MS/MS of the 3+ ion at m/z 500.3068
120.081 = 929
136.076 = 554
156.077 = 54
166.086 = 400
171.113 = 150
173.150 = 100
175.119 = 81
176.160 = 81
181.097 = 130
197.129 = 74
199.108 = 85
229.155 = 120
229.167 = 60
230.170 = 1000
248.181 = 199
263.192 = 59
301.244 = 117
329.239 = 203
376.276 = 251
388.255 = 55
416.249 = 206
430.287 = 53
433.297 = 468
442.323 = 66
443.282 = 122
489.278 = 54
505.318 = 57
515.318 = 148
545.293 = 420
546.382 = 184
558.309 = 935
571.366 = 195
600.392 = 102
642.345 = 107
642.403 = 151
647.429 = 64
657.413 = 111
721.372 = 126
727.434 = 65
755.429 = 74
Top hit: [+229.1629]-WEPLPTLGK[+229.1629] (confident)
PTMs: a TMT 6/10/11-plex tag on the N-terminus and a TMT 6/10/11-plex tag on K9 | Explained intensity: 34% | Order taken from the database: none
Interpreted peaks: 376.28 = y1; 433.30 = y2; 546.38 = y3; 647.43 = y4; 416.25 = b1; 545.29 = b2; 642.35 = b3; 755.43 = b4; 388.26 = a1; 727.43 = a4; 230.17 = cleaved tag

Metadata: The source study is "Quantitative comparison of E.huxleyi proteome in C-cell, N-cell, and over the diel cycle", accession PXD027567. The analysed material came from Emiliania huxleyi. Protein digestion was performed with trypsin. For these measurements the instrument was Q Exactive HF and fragmentation was done by HCD.